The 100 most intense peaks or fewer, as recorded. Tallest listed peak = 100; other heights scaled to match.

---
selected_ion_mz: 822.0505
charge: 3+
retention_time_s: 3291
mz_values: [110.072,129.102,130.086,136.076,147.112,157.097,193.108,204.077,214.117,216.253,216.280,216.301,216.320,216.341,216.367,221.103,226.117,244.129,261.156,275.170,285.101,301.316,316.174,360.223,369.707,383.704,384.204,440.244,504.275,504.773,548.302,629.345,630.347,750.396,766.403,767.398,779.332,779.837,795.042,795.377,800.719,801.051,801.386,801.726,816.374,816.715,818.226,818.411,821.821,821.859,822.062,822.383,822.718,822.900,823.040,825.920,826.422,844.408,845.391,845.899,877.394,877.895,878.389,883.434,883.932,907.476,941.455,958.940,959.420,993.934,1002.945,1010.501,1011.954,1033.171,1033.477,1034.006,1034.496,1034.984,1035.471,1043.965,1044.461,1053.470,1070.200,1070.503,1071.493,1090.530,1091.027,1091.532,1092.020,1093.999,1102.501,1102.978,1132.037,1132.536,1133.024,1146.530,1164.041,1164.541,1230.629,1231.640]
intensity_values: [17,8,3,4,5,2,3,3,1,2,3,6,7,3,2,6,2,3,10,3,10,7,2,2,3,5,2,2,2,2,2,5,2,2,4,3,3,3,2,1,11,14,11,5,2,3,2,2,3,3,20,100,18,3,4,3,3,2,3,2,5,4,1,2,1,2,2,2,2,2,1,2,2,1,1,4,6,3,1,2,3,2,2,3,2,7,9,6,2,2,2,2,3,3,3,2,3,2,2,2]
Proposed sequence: HM[Oxidation]LGEDDYTRPPEPVYSTVNK, confident, 99%
Formula: C107H162N28O37S
Theoretical neutral mass: 2463.1376 Da
Mass error: -3.2 ppm
From protein: Disks large homolog 2 (Dlg2, Q91XM9)
Precursor neutral mass: 2463.130 Da
Order not fixed by the main ion series: L3-D6, Y8-R10, P11-E13, P14-V15, S17-T18
Labelled peaks: immonium H (110.072), y1-H2O (129.102), y1-NH3 (130.086), immonium Y (136.076), y1 (147.112), b2-CH4SO (221.103), y2-NH3 (244.129), y2 (261.156), b2 (285.101), y3 (360.223), y5 (548.302), b13++ (779.332), b13++ 13C (779.837), prec-CH4SO+++ (800.719), prec-CH4SO+++ 13C (801.051), prec-CH4SO+++ 13C2 (801.386), prec-CH4SO+++ 13C3 (801.726), prec-NH3+++ (816.374), prec-NH3+++ 13C (816.715), y14++ (825.920), y14++ 13C (826.422), b15++ (877.394), b15++ 13C (877.895), b15++ 13C2 (878.389), y15++ (883.434), y15++ 13C (883.932), y8 (907.476), b16++ (958.940), b17-NH3++ (993.934), b18-H2O++ (1043.965), b18-H2O++ 13C (1044.461), y19++ (1090.530), y19++ 13C (1091.027), y19++ 13C2 (1091.532), b19-NH3++ (1093.999), b19++ (1102.501), y20-CH4SO++ (1132.037), y20-CH4SO++ 13C (1132.536), y20++ (1164.041), y20++ 13C (1164.541), y11 (1230.629), y11 13C (1231.640)

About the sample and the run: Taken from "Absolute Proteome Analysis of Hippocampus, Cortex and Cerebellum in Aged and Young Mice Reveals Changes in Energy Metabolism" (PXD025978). The sample was prepared from Mus musculus. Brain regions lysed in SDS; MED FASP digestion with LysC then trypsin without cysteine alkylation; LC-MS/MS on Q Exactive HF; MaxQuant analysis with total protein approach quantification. Sample conditions: strain: C57BL/10J; extract: SDS lysate, MED FASP LysC and trypsin digest. Cleavage enzyme: trypsin. The instrument was Q Exactive HF, and the fragmentation method was HCD.